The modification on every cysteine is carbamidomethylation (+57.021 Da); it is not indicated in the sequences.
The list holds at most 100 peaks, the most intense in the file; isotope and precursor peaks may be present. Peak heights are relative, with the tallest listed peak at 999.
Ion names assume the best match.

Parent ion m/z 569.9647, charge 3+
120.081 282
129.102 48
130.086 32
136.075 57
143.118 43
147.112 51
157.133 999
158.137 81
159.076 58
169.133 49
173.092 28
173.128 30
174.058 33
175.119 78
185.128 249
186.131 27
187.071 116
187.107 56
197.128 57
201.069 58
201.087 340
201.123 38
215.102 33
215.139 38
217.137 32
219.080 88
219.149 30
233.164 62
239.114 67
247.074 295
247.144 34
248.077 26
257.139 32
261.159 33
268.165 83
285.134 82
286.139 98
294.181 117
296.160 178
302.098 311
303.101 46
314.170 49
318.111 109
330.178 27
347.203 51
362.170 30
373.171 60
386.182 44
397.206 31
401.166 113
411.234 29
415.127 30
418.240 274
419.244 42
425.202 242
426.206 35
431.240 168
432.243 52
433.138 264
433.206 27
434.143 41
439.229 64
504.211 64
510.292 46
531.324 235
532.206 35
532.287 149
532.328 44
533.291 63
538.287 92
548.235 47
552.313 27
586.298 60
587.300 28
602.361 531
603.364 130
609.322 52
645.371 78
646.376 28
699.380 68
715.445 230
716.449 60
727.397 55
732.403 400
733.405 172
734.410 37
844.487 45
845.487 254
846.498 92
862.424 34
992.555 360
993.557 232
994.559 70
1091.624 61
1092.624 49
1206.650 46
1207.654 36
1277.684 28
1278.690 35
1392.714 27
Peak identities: 147.112 (y1); 294.181 (y2); 431.240 (y3); 532.287 (y4); 645.371 (y5); 732.403 (y6); 845.487 (y7); 992.555 (y8); 1091.624 (y9); 1206.650 (y10); 1277.684 (y11); 1392.714 (y12); 185.128 (b2); 129.102 (y1-H2O); 130.086 (y1-NH3); 157.133 (a2); 286.139 (int(ADV)); 302.098 (int(DAD)); 318.111 (int(MDA)); 362.170 (int(DVF)); 386.182 (int(THF)); 401.166 (int(DADV)); 433.138 (int(MDAD)); 433.206 (int(ADVF)); 439.229 (int(SLTH)); 120.081 (imm F); 158.137 (a2 M+1); 186.131 (b2 M+1); 303.101 (int(DAD) M+1); 432.243 (y3 M+1); 434.143 (int(MDAD) M+1); 533.291 (y4 M+1); 646.376 (y5 M+1); 733.405 (y6 M+1); 734.410 (y6 M+2); 846.498 (y7 M+1); 993.557 (y8 M+1); 994.559 (y8 M+2); 1092.624 (y9 M+1); 1207.654 (y10 M+1); 1278.690 (y11 M+1)
Matches: {"AIMDADVFISLTHFK": "99%"}
PTMs: none
Formula: C79H122N18O22S
Calculated mass: 1706.8702 Da
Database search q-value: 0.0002
Protein's organism: Acetivibrio thermocellus

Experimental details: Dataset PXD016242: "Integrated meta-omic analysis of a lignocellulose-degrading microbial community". The sample: organism: SEM1b microbial consortium (Ruminiclostridium thermocellum, Coprothermobacter proteolyticus, Methanothermobacter thermautotrophicus and others); material: cells from culture; medium: spruce cellulose medium; time: 18 h. Peptides were generated by digestion with trypsin. Instrument used: Q Exactive. Fragmentation used: HCD.